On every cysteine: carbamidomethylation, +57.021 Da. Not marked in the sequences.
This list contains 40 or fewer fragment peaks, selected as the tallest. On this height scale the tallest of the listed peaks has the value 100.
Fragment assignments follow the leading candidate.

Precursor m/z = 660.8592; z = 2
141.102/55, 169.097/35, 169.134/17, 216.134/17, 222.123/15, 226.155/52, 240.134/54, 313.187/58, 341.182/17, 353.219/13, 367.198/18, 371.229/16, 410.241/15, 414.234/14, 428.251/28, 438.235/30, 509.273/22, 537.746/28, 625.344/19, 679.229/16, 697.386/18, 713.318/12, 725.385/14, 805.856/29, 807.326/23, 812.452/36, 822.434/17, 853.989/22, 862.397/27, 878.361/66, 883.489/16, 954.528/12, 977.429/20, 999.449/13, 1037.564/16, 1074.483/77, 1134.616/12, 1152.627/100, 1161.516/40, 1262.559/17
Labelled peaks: {"141.102": "a2", "169.097": "b2", "216.134": "int. SK", "226.155": "y2-H2O", "240.134": "int. AAP", "313.187": "y3-H2O", "341.182": "int. PTAA", "367.198": "b4", "410.241": "y4-H2O", "414.234": "int. TPSK", "428.251": "y4", "438.235": "b5", "509.273": "b6", "625.344": "y13(2+)", "697.386": "y7-H2O", "812.452": "y8", "883.489": "y9", "954.528": "y10", "1037.564": "y11-H2O", "1134.616": "y12-H2O", "1152.627": "y12"}
Matches:
1. APPTAAPSVTPSKP (90%)
Calculated mass: 1319.7085 Da; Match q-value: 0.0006; From protein: MAP7 domain-containing protein 1 (Map7d1, A2AJI0); Position in protein: 582-595; Protein's organism: Mus musculus; Residues whose order the peaks leave open: P3-T4, P7-T10, P11-P14

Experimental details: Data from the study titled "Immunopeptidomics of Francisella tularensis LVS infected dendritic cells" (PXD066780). The experiment did not involve protease digestion of the sample. The mass spectrometer was Q Exactive.